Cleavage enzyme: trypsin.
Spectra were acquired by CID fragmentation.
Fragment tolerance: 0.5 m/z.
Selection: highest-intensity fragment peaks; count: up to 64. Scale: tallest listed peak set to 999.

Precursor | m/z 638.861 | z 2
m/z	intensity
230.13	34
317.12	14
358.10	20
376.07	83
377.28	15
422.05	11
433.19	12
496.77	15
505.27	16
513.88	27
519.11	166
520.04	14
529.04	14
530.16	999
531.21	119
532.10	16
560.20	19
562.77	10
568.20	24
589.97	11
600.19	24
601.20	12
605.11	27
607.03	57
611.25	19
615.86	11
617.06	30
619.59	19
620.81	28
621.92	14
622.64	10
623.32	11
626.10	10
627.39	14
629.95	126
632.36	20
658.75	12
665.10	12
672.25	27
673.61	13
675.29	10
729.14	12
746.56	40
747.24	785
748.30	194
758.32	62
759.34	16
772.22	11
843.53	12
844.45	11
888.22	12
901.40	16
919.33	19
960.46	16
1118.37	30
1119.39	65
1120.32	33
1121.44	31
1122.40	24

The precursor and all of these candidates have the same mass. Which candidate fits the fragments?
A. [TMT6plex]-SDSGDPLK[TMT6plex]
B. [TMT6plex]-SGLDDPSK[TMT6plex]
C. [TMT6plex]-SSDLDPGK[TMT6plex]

Best fit: C
Matched b and y ion counts: 6 for A, 6 for B and 11 for C.

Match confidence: confident
What each peak is:
a2 or y1	376.07
b3	519.11
b3 iso1	520.04
y3	530.16
y3 iso1	531.21
p-H2O++	629.95
b4	632.36
b5	747.24
b5 iso1	748.30
y5	758.32
y5 iso1	759.34